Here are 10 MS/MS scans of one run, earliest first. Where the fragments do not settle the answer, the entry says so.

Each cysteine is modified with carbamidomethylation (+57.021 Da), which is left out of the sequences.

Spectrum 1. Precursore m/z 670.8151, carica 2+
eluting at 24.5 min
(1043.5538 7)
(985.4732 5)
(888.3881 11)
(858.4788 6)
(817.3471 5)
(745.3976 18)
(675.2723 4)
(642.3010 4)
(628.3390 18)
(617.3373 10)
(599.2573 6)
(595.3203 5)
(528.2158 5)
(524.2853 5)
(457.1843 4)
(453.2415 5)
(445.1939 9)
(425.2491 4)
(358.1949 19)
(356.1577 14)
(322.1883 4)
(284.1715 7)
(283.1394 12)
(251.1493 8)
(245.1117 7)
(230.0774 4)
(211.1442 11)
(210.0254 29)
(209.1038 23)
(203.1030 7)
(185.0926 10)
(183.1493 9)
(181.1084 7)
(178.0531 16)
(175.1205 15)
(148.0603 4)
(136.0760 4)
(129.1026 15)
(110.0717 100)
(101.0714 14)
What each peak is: imm H at 110.0717 | y1 at 148.0603 | b2-H2O at 185.0926 | b2 at 203.1030 | internal LHA at 322.1883 | y3 at 356.1577 | a4 at 425.2491 | b4 at 453.2415 | internal FGDH at 457.1843 | b5 at 524.2853 | b6 at 595.3203 | y6 at 675.2723 | y8 at 817.3471 | y9 at 888.3881 | b10 at 985.4732
Suggested sequence: TTLHAAAFGDHAE (high, 99%)
Mods: none
Share of listed intensity explained: 40%

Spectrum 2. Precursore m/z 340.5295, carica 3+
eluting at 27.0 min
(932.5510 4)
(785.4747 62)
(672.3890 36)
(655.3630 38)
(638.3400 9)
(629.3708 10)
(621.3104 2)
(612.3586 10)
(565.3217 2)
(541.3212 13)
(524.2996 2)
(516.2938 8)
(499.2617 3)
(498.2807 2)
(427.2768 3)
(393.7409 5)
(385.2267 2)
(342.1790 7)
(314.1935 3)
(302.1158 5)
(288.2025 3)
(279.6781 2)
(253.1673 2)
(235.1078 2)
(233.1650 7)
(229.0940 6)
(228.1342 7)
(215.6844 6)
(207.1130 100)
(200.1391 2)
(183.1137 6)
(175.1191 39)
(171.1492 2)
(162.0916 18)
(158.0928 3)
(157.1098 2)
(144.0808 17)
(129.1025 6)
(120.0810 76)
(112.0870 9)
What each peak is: imm R-NH3 at 112.0870 | imm F at 120.0810 | y1-H2O at 157.1098 | y1-NH3 at 158.0928 | y1 at 175.1191 | internal IN-CO at 200.1391 | a2 at 207.1130 | internal IN at 228.1342 | internal NN at 229.0940 | b2 at 235.1078 | y4 2+ at 279.6781 | y2-NH3 at 314.1935 | internal INN at 342.1790 | y3-NH3 at 427.2768 | internal NNLR at 498.2807 | y4-NH3 at 541.3212 | y5-NH3 at 655.3630 | y5 at 672.3890 | y6 at 785.4747 | y7 at 932.5510
Suggested sequence: SFINNLRR (high, 99%)
Mods: none
Share of listed intensity explained: 77%

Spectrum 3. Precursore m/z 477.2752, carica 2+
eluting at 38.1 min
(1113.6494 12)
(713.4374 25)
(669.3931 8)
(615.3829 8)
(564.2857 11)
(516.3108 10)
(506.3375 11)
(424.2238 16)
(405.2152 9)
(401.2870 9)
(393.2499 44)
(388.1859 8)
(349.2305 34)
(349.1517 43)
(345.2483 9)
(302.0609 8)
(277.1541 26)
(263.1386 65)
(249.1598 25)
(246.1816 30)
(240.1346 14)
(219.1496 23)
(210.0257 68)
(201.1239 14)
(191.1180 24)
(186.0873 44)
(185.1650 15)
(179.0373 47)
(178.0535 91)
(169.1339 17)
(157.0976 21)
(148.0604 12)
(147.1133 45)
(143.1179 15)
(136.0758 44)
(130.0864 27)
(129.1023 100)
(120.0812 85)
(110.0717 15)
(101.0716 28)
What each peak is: imm Q at 101.0716 | imm F at 120.0812 | a2 at 129.1023 | y1-NH3 at 130.0864 | imm Y at 136.0758 | y1 at 147.1133 | b2 at 157.0976 | y2 at 246.1816 | internal GQY at 349.1517 | y3 at 393.2499 | internal QYI at 405.2152 | internal YIF at 424.2238 | y4 at 506.3375 | y5 at 669.3931
Suggested sequence: VGQYIFVK (high, 99%)
Mods: none
Share of listed intensity explained: 44%

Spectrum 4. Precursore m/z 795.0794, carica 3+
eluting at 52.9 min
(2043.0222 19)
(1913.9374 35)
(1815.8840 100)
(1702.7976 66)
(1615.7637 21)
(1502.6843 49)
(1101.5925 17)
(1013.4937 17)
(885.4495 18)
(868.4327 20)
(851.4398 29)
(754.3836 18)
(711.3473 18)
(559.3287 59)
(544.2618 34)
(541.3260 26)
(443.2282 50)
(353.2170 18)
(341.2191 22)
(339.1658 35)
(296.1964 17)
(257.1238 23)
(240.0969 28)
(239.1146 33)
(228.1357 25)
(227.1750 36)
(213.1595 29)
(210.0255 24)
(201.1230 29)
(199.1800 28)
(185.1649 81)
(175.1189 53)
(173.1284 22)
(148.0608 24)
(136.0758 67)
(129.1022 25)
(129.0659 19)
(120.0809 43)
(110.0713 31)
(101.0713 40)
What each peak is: imm Q at 101.0713 | internal LS-CO at 173.1284 | y1 at 175.1189 | a2 at 185.1649 | internal LS at 201.1230 | b2 at 213.1595 | internal VQ at 228.1357 | internal QQ at 257.1238 | b3 at 341.2191 | y7 2+ at 443.2282 | y4-H2O at 541.3260 | y9 2+ at 544.2618 | y4 at 559.3287 | y6-NH3 at 754.3836 | y7-NH3 at 868.4327 | y7 at 885.4495 | y18-NH3 2+ at 1013.4937 | y13 at 1502.6843 | y14 at 1615.7637 | y15 at 1702.7976 | y16 at 1815.8840 | y18 at 2043.0222
Suggested sequence: LVQQVLSLATQDSDNPDLRDR (high, 99%)
Mods: none
Share of listed intensity explained: 61%

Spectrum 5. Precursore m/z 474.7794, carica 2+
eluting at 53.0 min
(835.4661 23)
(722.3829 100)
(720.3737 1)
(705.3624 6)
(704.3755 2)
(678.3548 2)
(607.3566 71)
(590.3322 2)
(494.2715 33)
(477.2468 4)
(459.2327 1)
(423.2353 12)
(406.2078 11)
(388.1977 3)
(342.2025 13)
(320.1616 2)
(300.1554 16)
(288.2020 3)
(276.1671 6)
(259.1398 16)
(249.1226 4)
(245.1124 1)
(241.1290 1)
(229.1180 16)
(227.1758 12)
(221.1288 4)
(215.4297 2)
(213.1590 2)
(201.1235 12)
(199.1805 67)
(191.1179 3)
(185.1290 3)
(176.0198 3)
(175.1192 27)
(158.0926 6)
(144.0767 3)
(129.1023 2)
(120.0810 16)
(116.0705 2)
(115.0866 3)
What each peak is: imm F at 120.0810 | y1-NH3 at 158.0926 | y1 at 175.1192 | internal LA at 185.1290 | a2 at 199.1805 | internal LD-CO at 201.1235 | internal FT-CO at 221.1288 | b2 at 227.1758 | internal LD at 229.1180 | internal FT at 249.1226 | y2-NH3 at 259.1398 | y2 at 276.1671 | internal DLA at 300.1554 | internal AFT at 320.1616 | b3 at 342.2025 | y3-NH3 at 406.2078 | y3 at 423.2353 | y4-NH3 at 477.2468 | y4 at 494.2715 | y5-NH3 at 590.3322 | y5 at 607.3566 | y6-H2O at 704.3755 | y6-NH3 at 705.3624 | y6 at 722.3829 | y7 at 835.4661
Suggested sequence: LLDLAFTR (high, 99%)
Mods: none
Share of listed intensity explained: 94%

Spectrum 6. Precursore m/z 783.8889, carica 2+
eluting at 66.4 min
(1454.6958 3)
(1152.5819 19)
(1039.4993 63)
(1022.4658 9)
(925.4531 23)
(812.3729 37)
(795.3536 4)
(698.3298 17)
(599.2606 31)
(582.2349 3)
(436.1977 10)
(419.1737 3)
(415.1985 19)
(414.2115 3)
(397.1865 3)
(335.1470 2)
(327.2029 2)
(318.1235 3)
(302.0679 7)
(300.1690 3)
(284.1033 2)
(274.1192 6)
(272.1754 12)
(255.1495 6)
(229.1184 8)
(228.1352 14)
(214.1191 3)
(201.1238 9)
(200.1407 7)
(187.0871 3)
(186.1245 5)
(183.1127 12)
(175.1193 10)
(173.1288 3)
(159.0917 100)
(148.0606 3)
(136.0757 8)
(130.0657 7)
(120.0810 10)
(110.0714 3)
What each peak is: imm Y at 136.0757 | imm W at 159.0917 | y1 at 175.1193 | internal NV-CO at 186.1245 | internal LN-CO at 200.1407 | a2 at 201.1238 | internal NV at 214.1191 | internal LN at 228.1352 | b2 at 229.1184 | internal WL-CO at 272.1754 | internal WL at 300.1690 | y2-NH3 at 318.1235 | internal LNV at 327.2029 | y2 at 335.1470 | b3-H2O at 397.1865 | internal WLN at 414.2115 | b3 at 415.1985 | y3-NH3 at 419.1737 | y3 at 436.1977 | y4-NH3 at 582.2349 | y4 at 599.2606 | y5 at 698.3298 | y6-NH3 at 795.3536 | y6 at 812.3729 | y7 at 925.4531 | y8-NH3 at 1022.4658 | y8 at 1039.4993 | y9 at 1152.5819
Suggested sequence: IDWLNLNVYTCR (high, 99%)
Mods: only the fixed ones
Share of listed intensity explained: 87%

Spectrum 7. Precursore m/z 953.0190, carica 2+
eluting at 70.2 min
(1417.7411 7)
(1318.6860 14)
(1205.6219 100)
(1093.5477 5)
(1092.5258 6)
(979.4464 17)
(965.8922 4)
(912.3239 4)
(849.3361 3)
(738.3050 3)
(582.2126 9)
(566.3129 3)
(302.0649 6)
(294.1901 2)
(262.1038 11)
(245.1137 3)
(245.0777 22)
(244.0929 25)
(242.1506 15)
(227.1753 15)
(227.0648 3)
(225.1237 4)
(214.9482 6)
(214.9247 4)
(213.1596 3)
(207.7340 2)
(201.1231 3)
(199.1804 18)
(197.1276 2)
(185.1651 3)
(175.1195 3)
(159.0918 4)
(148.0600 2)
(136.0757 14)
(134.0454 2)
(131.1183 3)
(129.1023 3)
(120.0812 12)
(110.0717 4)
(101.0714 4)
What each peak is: imm Q at 101.0714 | imm H at 110.0717 | y1 at 134.0454 | internal IV-CO at 185.1651 | a2 at 199.1804 | internal IV at 213.1596 | b2 at 227.1753 | internal LQ at 242.1506 | y2-H2O at 244.0929 | y2-NH3 at 245.0777 | y2 at 262.1038 | b11 at 1205.6219 | b12 at 1318.6860 | b13 at 1417.7411
Suggested sequence: LLLQGVHDDVDIVLLQD (medium, 70%)

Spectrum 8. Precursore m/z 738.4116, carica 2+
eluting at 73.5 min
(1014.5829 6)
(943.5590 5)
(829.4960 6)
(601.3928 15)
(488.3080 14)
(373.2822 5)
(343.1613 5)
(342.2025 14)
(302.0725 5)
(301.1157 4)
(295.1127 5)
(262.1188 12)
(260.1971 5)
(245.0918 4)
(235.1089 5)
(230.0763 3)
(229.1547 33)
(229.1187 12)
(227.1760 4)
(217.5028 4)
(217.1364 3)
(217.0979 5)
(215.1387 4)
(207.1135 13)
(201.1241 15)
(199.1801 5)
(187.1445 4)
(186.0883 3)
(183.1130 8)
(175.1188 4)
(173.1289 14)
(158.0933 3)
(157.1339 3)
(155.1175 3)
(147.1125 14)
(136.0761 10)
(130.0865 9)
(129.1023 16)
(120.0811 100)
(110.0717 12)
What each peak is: imm F at 120.0811 | y1-H2O at 129.1023 | y1-NH3 at 130.0865 | y1 at 147.1125 | internal NA-CO at 158.0933 | a2 at 173.1289 | b2-H2O at 183.1130 | internal NA at 186.0883 | internal II-CO at 199.1801 | b2 at 201.1241 | internal SF-CO at 207.1135 | internal SF-H2O at 217.0979 | internal II at 227.1760 | internal DI at 229.1187 | internal ND at 230.0763 | internal SF at 235.1089 | y2 at 260.1971 | internal FN at 262.1188 | internal AND at 301.1157 | internal DII at 342.2025 | internal NDI at 343.1613 | y3 at 373.2822 | y4 at 488.3080 | y5 at 601.3928 | y7 at 829.4960 | y8 at 943.5590 | y9 at 1014.5829
Suggested sequence: LSFNANDIIDIIK (high, 99%)
Mods: none
Share of listed intensity explained: 77%

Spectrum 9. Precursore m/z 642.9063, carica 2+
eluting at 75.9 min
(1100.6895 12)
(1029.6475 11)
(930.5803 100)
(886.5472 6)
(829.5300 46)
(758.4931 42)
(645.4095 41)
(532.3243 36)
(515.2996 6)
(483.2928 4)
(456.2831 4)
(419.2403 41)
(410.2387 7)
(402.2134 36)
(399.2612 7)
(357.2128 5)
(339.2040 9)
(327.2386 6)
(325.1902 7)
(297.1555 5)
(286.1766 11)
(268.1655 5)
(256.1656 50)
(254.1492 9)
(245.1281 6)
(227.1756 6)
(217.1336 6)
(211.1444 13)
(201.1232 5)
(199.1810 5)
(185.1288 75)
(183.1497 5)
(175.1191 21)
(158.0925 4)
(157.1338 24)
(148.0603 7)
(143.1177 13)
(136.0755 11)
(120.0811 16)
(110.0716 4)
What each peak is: imm F at 120.0811 | a2 at 157.1338 | y1-NH3 at 158.0925 | y1 at 175.1191 | internal LP-CO at 183.1497 | b2 at 185.1288 | internal LL-CO at 199.1810 | internal VT at 201.1232 | internal LP at 211.1444 | internal PF-CO at 217.1336 | internal LL at 227.1756 | internal PF at 245.1281 | b3 at 256.1656 | internal TAL-H2O at 268.1655 | internal TAL at 286.1766 | internal TALL at 399.2612 | y3-NH3 at 402.2134 | y3 at 419.2403 | b5 at 456.2831 | y4-NH3 at 515.2996 | y4 at 532.3243 | y5 at 645.4095 | y6 at 758.4931 | y7 at 829.5300 | y8 at 930.5803 | y9 at 1029.6475 | y10 at 1100.6895
Suggested sequence: LAAVTALLLPFR (high, 99%)
Mods: none
Share of listed intensity explained: 87%

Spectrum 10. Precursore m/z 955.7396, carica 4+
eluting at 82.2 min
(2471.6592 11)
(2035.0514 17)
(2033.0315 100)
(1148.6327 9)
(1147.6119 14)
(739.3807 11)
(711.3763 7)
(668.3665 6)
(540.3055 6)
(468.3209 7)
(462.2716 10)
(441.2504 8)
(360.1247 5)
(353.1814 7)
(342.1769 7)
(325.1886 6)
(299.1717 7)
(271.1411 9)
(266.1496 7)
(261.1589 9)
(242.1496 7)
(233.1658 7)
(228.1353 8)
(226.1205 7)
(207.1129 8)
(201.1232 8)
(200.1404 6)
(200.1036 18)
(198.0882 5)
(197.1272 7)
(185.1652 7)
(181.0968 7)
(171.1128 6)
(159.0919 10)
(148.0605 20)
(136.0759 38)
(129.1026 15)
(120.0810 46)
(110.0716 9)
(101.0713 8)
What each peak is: imm Q at 101.0713 | imm H at 110.0716 | imm F at 120.0810 | y1-H2O at 129.1026 | imm W at 159.0919 | internal LG at 171.1128 | internal VP at 197.1272 | internal AQ at 200.1036 | internal QV-CO at 200.1404 | internal QV at 228.1353 | y2 at 261.1589 | internal PPA at 266.1496 | internal AAQ at 271.1411 | internal AQV at 299.1717 | b4 at 342.1769 | internal PPAS at 353.1814 | b5 at 441.2504 | b6 at 540.3055 | b7 at 668.3665 | y19 3+ at 711.3763 | y10 at 1147.6119 | y18 at 2033.0315 | b20-H2O at 2035.0514
Suggested sequence: AAAQVVQWVSFADSDIVPPASTWVFPTLGIMHHNK (low, 60%)

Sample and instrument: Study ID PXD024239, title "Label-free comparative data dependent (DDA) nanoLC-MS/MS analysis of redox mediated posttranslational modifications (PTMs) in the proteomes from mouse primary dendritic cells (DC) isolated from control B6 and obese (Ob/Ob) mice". The origin of the sample is Mus musculus. The proteins underwent trypsin digestion. Measured on Q Exactive HF.